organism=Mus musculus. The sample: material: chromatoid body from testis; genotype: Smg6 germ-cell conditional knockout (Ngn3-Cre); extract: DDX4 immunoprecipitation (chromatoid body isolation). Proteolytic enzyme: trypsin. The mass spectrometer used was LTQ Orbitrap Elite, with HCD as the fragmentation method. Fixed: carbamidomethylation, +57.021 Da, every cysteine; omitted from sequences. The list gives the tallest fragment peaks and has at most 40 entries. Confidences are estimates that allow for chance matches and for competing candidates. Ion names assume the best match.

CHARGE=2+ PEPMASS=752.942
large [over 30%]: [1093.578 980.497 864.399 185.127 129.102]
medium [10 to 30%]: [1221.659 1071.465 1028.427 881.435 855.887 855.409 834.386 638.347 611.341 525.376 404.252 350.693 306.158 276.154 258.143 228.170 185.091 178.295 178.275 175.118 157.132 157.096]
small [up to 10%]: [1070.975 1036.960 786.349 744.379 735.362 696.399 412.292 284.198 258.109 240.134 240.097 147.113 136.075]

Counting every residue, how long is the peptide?
Number of residues: 13.

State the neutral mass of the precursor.
The value is 1503.869 Da, the product of (m/z − 1.00728) and 2.

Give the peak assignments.
y(1) 147.113; y(2) 276.154; y(3) 404.252; y(5) 638.347; y(7) 881.435; y(8) 980.497; y(9) 1093.578; y(10)^2 611.341; y(12)^2 696.399; b(2) 185.127; b(3) 284.198; b(4) 412.292; b(5) 525.376; y(1)-H2O 129.102; y(2)-H2O 258.143; y(6)-H2O 735.362; y(7)-NH3 864.399; a(2) 157.132; int(VK) 228.170; imm. Y 136.075

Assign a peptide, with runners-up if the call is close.
IAVKIVQDAYKEK
Probability: 99%

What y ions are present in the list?
y1, y2, y3, y5, y7, y8, y9, y10 and y12.